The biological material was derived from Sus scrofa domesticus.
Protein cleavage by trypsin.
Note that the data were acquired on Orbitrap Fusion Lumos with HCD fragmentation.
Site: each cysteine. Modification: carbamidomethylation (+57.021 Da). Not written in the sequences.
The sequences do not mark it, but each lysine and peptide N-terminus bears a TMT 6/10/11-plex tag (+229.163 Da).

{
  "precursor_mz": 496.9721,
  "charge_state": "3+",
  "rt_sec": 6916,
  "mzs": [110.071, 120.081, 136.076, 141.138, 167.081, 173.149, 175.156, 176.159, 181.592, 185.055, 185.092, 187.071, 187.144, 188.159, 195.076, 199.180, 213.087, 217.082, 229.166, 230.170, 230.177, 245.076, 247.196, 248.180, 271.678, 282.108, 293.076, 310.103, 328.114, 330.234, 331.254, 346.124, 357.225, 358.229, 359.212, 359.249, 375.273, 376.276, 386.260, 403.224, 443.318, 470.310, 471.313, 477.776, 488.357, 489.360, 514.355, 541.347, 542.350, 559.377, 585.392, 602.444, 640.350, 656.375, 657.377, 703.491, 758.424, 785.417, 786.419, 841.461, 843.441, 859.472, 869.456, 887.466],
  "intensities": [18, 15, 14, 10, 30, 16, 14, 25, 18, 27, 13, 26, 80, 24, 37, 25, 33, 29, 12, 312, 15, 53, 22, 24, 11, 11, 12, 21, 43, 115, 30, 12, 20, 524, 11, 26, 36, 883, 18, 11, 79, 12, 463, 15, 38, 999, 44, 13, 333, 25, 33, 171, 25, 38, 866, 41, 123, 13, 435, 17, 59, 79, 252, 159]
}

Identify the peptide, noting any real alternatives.
1. QLADETLLK (0.99)

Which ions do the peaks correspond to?
187.071 AD internal, 217.082 DE-28 internal, 230.170 cleaved tag, 245.076 DE internal, 328.114 DET-18 internal, 330.234 a1, 346.124 DET internal, 358.229 b1, 359.249 y1-17, 376.276 y1, 443.318 a2, 471.313 b2, 489.360 y2, 514.355 a3, 542.350 b3, 602.444 y3, 640.350 b4-17, 657.377 b4, 703.491 y4, 758.424 a5, 786.419 b5, 859.472 a6, 869.456 b6-18, 887.466 b6

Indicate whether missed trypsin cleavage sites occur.
The peptide contains none.